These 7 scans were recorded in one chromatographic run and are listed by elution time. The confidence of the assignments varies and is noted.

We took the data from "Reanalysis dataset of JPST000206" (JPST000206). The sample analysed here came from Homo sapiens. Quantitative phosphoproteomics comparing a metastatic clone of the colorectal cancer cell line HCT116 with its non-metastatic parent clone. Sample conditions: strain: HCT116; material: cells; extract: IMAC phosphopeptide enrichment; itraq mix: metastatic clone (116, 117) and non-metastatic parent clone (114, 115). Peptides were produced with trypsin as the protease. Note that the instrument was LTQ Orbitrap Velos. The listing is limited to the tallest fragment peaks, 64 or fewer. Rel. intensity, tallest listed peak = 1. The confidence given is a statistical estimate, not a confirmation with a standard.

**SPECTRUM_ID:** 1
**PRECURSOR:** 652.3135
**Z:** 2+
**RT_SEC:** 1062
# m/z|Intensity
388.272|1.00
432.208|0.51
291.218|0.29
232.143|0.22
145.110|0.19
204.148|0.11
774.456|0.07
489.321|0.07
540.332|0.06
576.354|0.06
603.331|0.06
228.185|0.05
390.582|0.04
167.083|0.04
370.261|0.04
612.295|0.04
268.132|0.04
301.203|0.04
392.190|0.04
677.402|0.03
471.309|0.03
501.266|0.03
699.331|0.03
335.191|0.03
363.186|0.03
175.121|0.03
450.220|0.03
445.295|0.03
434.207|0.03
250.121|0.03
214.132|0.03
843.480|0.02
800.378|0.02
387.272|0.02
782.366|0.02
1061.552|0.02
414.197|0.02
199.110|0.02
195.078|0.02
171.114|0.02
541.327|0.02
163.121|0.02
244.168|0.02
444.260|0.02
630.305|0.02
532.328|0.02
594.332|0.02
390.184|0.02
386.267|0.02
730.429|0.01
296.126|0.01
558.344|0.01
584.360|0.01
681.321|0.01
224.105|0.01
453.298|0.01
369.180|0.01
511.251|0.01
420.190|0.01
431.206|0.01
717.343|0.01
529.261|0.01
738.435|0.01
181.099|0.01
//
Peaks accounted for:
| m/z | ion |
|---|---|
| 291.218 | y1 +K(itraq4) |
| 388.272 | y2 +P |
| 489.321 | y3 +T |
| 576.354 | y4 +S |
| 677.402 | y5 +T |
| 774.456 | y6 +P |
| 232.143 | b1 +(itraq4)-S |
| 363.186 | b2 +M |
| 370.261 | y2-H2O |
| 471.309 | y3-H2O |
| 558.344 | y4-H2O |
| 843.480 | y7-H3PO4 |
| 432.208 | b3-H3PO4 |
| 529.261 | b4-H3PO4 |
| 630.305 | b5-H3PO4 |
| 717.343 | b6-H3PO4 |
| 204.148 | a1 |
| 335.191 | a2 |
| 603.331 | precursor-H3PO4^2 |
| 171.114 | int. PT-CO |
| 181.099 | int. PT-H2O |
| 199.110 | int. PT |
| 145.110 | whole tag |
Proposed sequence: (itraq4)-SMS(ph)PTSTPK(itraq4)
Estimated confidence: near certain

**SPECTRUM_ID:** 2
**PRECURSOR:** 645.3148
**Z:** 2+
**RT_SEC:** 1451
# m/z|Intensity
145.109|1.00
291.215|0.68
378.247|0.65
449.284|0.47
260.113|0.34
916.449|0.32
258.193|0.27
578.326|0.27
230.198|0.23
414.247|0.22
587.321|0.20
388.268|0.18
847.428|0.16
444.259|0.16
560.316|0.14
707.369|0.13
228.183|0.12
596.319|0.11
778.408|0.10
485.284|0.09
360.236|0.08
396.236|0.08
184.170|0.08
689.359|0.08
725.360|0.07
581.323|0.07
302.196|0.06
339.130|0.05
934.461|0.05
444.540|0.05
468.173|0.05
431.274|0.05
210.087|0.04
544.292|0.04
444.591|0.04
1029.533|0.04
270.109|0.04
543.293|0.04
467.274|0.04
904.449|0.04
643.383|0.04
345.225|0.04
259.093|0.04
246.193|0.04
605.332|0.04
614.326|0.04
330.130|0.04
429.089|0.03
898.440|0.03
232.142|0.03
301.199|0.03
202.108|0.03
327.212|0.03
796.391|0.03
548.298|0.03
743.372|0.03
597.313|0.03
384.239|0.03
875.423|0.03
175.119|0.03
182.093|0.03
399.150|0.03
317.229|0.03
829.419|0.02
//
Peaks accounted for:
| m/z | ion |
|---|---|
| 291.215 | y1 +K(itraq4) |
| 378.247 | y2 +S |
| 449.284 | y3 +A |
| 578.326 | y4 +E |
| 707.369 | y5 +E |
| 778.408 | y6 +A |
| 258.193 | b1 +(itraq4)-L |
| 345.225 | b2 +S |
| 360.236 | y2-H2O |
| 431.274 | y3-H2O |
| 560.316 | y4-H2O |
| 689.359 | y5-H2O |
| 847.428 | y7-H3PO4 |
| 934.461 | y8-H3PO4 |
| 327.212 | b2-H2O |
| 414.247 | b3-H3PO4 |
| 485.284 | b4-H3PO4 |
| 614.326 | b5-H3PO4 |
| 743.372 | b6-H3PO4 |
| 230.198 | a1 |
| 317.229 | a2 |
| 259.093 | int. EE |
| 330.130 | int. AEE |
| 145.109 | whole tag |
Proposed sequence: (itraq4)-LSS(ph)AEEASK(itraq4)
Estimated confidence: near certain

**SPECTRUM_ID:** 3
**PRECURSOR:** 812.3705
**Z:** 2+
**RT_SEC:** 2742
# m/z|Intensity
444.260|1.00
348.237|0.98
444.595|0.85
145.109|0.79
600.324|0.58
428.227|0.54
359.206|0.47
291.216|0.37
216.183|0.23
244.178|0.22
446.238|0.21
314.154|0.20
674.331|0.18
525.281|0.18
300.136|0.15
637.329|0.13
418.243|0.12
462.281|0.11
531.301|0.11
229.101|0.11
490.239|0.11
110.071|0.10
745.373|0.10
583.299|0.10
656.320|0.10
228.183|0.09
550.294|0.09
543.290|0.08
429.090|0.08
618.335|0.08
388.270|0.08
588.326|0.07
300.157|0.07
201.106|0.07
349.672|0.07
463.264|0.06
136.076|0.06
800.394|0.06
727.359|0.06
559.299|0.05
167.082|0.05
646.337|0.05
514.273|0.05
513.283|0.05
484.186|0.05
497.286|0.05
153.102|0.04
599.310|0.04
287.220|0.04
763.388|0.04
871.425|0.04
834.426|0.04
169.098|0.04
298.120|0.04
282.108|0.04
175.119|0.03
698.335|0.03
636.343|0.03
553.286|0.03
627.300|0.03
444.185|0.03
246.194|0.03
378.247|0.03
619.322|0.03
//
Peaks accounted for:
| m/z | ion |
|---|---|
| 291.216 | y1 +K(itraq4) |
| 348.237 | y2 +G |
| 462.281 | y3 +N |
| 244.178 | b1 +(itraq4)-V |
| 359.206 | b2 +D |
| 446.238 | b3 +S |
| 543.290 | b4 +P |
| 674.331 | b5 +M |
| 745.373 | b6 +A |
| 531.301 | y4-H3PO4 |
| 618.335 | y5-H3PO4 |
| 428.227 | b3-H2O |
| 525.281 | b4-H2O |
| 656.320 | b5-H2O |
| 727.359 | b6-H2O |
| 216.183 | a1 |
| 418.243 | a3 |
| 646.337 | a5 |
| 763.388 | precursor-H3PO4^2 |
| 201.106 | int. PM-CO |
| 229.101 | int. PM |
| 300.136 | int. PMA |
| 136.076 | imm Y |
| 145.109 | whole tag |
Proposed sequence: (itraq4)-VDSPMAYSS(ph)NGK(itraq4)
Estimated confidence: toss-up
Alternatives: (itraq4)-VDSPMAYS(ph)SNGK(itraq4) (long shot); (itraq4)-VDSPMAY(ph)SSNGK(itraq4) (long shot)
Positional isomers that this scan does not fully resolve.

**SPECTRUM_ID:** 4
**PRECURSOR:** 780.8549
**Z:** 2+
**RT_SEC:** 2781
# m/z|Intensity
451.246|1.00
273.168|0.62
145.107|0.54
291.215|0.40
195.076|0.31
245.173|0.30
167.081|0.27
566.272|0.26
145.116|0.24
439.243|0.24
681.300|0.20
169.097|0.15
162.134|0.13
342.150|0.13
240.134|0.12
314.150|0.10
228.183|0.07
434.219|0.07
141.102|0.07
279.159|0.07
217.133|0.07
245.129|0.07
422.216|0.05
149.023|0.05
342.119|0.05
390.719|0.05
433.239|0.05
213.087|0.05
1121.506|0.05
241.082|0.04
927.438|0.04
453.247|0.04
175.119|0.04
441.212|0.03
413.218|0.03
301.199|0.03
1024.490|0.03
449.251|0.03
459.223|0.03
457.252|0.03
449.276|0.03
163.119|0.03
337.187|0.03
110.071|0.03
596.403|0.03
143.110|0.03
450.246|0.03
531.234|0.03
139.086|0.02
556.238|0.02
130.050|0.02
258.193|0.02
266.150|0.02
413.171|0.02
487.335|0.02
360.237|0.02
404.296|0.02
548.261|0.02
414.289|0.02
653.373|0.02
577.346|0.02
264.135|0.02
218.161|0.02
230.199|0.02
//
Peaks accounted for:
| m/z | ion |
|---|---|
| 291.215 | y1 +K(itraq4) |
| 451.246 | y2 +C(cam) |
| 566.272 | y3 +D |
| 681.300 | y4 +D |
| 927.438 | y6 +FV |
| 1024.490 | y7 +P |
| 273.168 | b1 +(itraq4)-Q |
| 434.219 | y2-NH3 |
| 548.261 | y3-H2O |
| 439.243 | b3-H3PO4 |
| 245.173 | a1 |
| 217.133 | int. PF-CO |
| 245.129 | int. PF |
| 459.223 | int. PFVD |
Proposed sequence: (itraq4)-QPS(ph)PFVDDC(cam)K(itraq4)
Estimated confidence: near certain

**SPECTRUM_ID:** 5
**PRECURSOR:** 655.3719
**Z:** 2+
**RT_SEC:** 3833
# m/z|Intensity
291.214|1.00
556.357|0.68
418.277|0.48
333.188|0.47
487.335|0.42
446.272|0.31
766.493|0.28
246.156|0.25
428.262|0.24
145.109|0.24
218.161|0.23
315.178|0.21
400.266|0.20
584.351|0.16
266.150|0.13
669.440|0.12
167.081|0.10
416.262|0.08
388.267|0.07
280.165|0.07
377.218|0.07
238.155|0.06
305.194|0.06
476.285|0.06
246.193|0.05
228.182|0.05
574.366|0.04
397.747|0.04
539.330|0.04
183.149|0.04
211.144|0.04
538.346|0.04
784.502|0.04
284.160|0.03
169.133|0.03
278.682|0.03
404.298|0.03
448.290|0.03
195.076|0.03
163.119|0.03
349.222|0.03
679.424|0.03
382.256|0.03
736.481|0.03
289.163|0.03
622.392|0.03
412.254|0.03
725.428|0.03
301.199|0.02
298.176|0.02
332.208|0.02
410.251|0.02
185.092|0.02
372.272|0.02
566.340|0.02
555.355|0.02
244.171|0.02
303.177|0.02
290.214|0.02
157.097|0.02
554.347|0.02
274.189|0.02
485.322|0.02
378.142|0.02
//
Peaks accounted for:
| m/z | ion |
|---|---|
| 291.214 | y1 +K(itraq4) |
| 487.335 | y3 +PV |
| 246.156 | b1 +(itraq4)-T |
| 333.188 | b2 +S |
| 446.272 | b3 +L |
| 274.189 | y1-NH3 |
| 372.272 | y2-H2O |
| 556.357 | y4-H3PO4 |
| 278.682 | y4-H3PO4^2 |
| 669.440 | y5-H3PO4 |
| 766.493 | y6-H3PO4 |
| 315.178 | b2-H2O |
| 428.262 | b3-H2O |
| 725.428 | b6-H3PO4 |
| 218.161 | a1 |
| 305.194 | a2 |
| 418.277 | a3 |
| 183.149 | int. LP-CO |
| 211.144 | int. LP |
| 280.165 | int. SLP-H2O |
| 298.176 | int. SLP |
| 378.142 | int. PLS(ph) |
| 145.109 | whole tag |
Proposed sequence: (itraq4)-TSLPLS(ph)PVK(itraq4)
Estimated confidence: near certain

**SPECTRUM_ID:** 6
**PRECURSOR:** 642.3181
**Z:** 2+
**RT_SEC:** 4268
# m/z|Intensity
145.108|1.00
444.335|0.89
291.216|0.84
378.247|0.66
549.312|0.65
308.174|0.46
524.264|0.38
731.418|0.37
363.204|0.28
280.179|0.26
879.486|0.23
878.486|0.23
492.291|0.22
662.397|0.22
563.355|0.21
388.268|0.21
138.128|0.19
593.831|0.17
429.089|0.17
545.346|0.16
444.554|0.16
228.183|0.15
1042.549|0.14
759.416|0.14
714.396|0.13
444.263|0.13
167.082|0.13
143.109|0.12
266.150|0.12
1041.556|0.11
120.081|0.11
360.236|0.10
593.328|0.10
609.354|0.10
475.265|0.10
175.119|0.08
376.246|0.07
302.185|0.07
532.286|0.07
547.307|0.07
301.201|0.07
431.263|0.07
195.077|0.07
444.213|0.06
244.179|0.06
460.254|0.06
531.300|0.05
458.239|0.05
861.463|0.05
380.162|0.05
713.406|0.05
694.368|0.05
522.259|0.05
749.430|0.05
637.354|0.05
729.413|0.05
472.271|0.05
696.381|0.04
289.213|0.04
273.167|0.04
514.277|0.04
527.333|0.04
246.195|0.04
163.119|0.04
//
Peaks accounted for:
| m/z | ion |
|---|---|
| 291.216 | y1 +K(itraq4) |
| 378.247 | y2 +S |
| 492.291 | y3 +N |
| 549.312 | y4 +G |
| 662.397 | y5 +L |
| 308.174 | b1 +(itraq4)-Y |
| 360.236 | y2-H2O |
| 475.265 | y3-NH3 |
| 531.300 | y4-H2O |
| 532.286 | y4-NH3 |
| 731.418 | y6-H3PO4 |
| 878.486 | y7-H3PO4 |
| 524.264 | b3-H3PO4 |
| 637.354 | b4-H3PO4 |
| 694.368 | b5-H3PO4 |
| 280.179 | a1 |
| 593.328 | precursor-H3PO4^2 |
| 120.081 | imm F |
| 879.486 | y7-H3PO4 isotope |
Proposed sequence: (itraq4)-YFS(ph)LGNSK(itraq4)
Estimated confidence: near certain

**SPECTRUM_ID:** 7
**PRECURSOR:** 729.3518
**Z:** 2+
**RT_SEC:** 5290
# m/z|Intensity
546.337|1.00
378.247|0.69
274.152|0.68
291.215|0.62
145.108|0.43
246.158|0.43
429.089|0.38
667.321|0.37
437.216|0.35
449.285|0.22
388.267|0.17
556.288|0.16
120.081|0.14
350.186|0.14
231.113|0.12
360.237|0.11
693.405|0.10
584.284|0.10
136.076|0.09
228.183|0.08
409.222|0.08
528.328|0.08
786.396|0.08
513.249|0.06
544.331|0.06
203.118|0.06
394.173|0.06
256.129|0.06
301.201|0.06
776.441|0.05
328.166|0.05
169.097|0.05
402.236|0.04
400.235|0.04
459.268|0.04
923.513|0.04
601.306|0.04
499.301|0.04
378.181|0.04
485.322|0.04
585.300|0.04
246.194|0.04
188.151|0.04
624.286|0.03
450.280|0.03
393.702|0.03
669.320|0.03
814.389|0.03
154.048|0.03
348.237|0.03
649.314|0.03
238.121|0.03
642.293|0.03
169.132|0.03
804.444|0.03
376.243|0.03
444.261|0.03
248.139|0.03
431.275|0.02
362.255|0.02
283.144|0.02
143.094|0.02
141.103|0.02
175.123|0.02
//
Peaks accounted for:
| m/z | ion |
|---|---|
| 291.215 | y1 +K(itraq4) |
| 378.247 | y2 +S |
| 449.285 | y3 +A |
| 546.337 | y4 +P |
| 693.405 | y5 +F |
| 274.152 | b1 +(itraq4)-E |
| 437.216 | b2 +Y |
| 584.284 | b3 +F |
| 360.237 | y2-H2O |
| 431.275 | y3-H2O |
| 528.328 | y4-H2O |
| 776.441 | y6-H3PO4 |
| 923.513 | y7-H3PO4 |
| 667.321 | b4-H3PO4 |
| 814.389 | b5-H3PO4 |
| 246.158 | a1 |
| 409.222 | a2 |
| 556.288 | a3 |
| 141.103 | int. PA-CO |
| 169.097 | int. PA |
| 238.121 | int. PAS-H2O |
| 256.129 | int. PAS |
| 120.081 | imm F |
| 136.076 | imm Y |
| 145.108 | whole tag |
Proposed sequence: (itraq4)-EYFT(ph)FPASK(itraq4)
Estimated confidence: near certain